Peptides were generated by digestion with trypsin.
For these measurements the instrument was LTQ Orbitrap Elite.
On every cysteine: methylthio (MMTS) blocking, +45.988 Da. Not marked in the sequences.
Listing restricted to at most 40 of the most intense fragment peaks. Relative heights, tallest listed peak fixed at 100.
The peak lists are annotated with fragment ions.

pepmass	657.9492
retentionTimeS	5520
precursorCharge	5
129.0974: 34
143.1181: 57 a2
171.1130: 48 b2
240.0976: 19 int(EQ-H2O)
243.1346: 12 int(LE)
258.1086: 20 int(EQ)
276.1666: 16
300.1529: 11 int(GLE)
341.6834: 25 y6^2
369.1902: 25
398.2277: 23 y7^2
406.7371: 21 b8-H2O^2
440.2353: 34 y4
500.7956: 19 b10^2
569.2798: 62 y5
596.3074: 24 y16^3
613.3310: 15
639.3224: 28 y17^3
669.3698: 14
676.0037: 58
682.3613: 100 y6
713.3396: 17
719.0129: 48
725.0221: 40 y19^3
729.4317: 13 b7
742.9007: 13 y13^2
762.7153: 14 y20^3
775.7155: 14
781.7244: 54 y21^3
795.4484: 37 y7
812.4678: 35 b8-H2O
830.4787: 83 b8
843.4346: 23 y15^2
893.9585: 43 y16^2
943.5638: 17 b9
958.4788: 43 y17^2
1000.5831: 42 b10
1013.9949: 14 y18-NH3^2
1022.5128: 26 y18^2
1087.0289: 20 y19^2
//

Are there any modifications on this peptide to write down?
None to report.

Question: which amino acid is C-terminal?
R, that is, arginine.

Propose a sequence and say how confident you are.
VAFKPVSTIGLEQETSNFKGEDIILEAHGR
ID confidence: 0.99
Could also be: none

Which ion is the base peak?
The identity of the m/z 682.3613 peak is y6: the last 6 residues (LEAHGR), charge 1+.

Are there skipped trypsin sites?
Missed sites: 1, after K19.

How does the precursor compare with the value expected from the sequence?
Calculated m/z: 657.9481; error: +1.7 ppm.